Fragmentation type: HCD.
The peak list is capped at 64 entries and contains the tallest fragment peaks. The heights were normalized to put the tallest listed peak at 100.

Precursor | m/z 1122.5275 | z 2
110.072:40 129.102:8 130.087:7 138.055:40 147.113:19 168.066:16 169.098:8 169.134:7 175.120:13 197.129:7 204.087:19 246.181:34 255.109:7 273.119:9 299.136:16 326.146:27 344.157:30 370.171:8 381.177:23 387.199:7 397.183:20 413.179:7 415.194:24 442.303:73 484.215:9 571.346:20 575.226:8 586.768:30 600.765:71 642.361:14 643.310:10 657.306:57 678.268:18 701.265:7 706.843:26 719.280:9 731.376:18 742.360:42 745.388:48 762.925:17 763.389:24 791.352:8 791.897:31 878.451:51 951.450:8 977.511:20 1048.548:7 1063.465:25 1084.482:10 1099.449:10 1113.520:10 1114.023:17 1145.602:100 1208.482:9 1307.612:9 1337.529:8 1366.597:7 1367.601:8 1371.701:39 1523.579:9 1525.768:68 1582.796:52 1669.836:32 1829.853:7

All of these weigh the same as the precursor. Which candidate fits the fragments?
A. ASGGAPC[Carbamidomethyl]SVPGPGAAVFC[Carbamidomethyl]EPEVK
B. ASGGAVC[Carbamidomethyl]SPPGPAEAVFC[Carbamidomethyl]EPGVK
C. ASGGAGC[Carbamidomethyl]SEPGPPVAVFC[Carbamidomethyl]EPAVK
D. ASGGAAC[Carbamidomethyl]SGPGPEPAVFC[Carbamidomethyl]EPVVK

Answer: D

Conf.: very strong, 99%
Interpreted peaks: 129.102 (y1-H2O); 130.087 (y1-NH3); 147.113 (y1); 169.098 (internal-PA); 169.134 (internal-PV-CO); 197.129 (internal-PV); 246.181 (y2); 255.109 (b4-H2O); 273.119 (b4); 299.136 (internal-SGPG); 326.146 (b5-H2O); 344.157 (b5); 381.177 (internal-PGPE); 387.199 (a6); 397.183 (b6-H2O); 415.194 (b6); 442.303 (y4); 571.346 (y5); 575.226 (b7); 701.265 (b9-H2O); 719.280 (b9); 731.376 (y6); 763.389 (y14++); 791.897 (y15++); 878.451 (y7); 977.511 (y8); 1048.548 (y9); 1099.449 (b13); 1113.520 (precursor-H2O++); 1114.023 (precursor-NH3++); 1145.602 (y10); 1366.597 (b16); 1367.601 (b16 M+1); 1371.701 (y12); 1525.768 (y14); 1582.796 (y15); 1669.836 (y16); 1829.853 (y17)